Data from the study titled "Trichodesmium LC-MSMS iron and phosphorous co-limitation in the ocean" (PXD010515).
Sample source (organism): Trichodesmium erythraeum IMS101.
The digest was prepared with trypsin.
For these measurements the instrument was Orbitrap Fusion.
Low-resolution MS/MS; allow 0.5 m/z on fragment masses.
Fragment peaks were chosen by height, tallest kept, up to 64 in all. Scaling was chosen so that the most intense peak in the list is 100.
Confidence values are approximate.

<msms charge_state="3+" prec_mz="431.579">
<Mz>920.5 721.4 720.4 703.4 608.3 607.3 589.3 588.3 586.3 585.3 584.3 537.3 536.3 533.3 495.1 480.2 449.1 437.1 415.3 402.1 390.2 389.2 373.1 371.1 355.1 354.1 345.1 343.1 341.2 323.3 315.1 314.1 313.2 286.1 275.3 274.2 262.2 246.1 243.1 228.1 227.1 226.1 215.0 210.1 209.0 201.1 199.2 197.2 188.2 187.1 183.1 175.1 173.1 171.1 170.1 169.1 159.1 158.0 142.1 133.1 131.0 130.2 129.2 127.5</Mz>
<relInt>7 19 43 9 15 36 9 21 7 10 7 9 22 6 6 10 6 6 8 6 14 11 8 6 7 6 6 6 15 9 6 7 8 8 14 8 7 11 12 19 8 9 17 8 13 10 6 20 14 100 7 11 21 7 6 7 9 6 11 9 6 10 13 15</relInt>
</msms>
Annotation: 187.1 -> a2; 720.4 -> y6; 607.3 -> y5; 536.3 -> y4; 197.2 -> b2-H2O; 721.4 -> y6 isotope; 215.0 -> b2; 608.3 -> y5 isotope; 275.3 -> y2; 389.2 -> y3; 537.3 -> y4 isotope; 703.4 -> y6-NH3; 286.1 -> b3; 373.1 -> b4; 920.5 -> y8; 355.1 -> b4-H2O; 345.1 -> a4
ID: DVASSILAFNKK
Estimated confidence: 0.99
PTMs: none | Bonds covered: 8 of 11 | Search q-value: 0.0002